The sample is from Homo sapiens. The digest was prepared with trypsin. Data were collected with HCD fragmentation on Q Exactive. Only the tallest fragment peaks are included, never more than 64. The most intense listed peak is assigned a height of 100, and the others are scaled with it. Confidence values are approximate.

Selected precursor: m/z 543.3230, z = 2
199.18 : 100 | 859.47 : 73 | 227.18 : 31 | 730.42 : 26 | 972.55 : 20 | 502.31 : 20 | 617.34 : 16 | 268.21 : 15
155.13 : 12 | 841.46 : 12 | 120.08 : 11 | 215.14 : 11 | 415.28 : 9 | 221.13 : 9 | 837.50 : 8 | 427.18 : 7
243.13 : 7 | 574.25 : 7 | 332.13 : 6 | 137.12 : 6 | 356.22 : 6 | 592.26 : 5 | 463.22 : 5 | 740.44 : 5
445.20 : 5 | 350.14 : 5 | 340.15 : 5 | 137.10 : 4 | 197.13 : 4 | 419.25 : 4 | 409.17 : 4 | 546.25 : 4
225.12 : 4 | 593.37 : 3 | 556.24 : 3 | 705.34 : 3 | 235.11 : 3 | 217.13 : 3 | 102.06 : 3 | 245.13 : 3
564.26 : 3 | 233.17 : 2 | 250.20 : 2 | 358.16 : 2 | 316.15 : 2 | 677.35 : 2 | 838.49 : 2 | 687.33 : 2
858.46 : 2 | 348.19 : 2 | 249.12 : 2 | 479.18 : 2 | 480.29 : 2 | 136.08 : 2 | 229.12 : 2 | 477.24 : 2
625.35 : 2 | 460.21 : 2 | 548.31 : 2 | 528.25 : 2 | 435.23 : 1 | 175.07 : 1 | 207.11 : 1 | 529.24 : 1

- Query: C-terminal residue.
  Lysine (K)

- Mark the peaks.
  155.13: y1
268.21: y2
415.28: y3
502.31: y4
617.34: y5
730.42: y6
859.47: y7
972.55: y8
227.18: b2
356.22: b3
137.12: y1-H2O
250.20: y2-H2O
841.46: y7-H2O
199.18: a2
207.11: int SF-CO
215.14: int LE-CO
225.12: int LE-H2O
229.12: int LD
235.11: int SF
243.13: int LE
316.15: int LDS
332.13: int DSF-H2O
340.15: int ELD-H2O
348.19: int SFL
350.14: int DSF
358.16: int ELD
463.22: int LDSF
102.06: E immonium
120.08: F immonium

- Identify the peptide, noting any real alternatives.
  LLELDSFLK[+8.0142]
Posterior probability: 99%

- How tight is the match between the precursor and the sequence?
  Theoretical m/z 543.3203; mass error +5.0 ppm.